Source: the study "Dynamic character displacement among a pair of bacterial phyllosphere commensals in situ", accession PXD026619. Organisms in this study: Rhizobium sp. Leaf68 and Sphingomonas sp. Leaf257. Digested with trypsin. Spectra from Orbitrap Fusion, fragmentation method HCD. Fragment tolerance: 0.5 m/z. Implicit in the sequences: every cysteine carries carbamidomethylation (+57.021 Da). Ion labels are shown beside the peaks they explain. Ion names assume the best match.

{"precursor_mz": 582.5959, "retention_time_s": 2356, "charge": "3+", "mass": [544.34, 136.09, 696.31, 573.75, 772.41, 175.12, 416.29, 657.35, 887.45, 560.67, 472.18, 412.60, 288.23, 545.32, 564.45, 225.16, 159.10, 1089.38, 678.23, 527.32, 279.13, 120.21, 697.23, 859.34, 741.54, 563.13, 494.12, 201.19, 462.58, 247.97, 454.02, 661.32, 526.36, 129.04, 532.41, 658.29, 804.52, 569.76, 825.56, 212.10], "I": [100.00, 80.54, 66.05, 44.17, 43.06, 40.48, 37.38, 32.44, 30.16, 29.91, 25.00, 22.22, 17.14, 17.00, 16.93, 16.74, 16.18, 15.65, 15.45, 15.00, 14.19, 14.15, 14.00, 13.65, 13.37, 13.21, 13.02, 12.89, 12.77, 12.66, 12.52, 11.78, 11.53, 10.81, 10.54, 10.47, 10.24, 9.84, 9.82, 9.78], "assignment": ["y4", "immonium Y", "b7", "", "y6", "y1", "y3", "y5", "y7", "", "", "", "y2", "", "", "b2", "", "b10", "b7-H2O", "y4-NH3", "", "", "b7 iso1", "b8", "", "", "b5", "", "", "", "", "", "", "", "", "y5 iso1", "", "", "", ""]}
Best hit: HSPGDSDYDDIQQIR, near certain
Mods: none
Mass error: +0.4 ppm
Share of listed intensity explained: 61%
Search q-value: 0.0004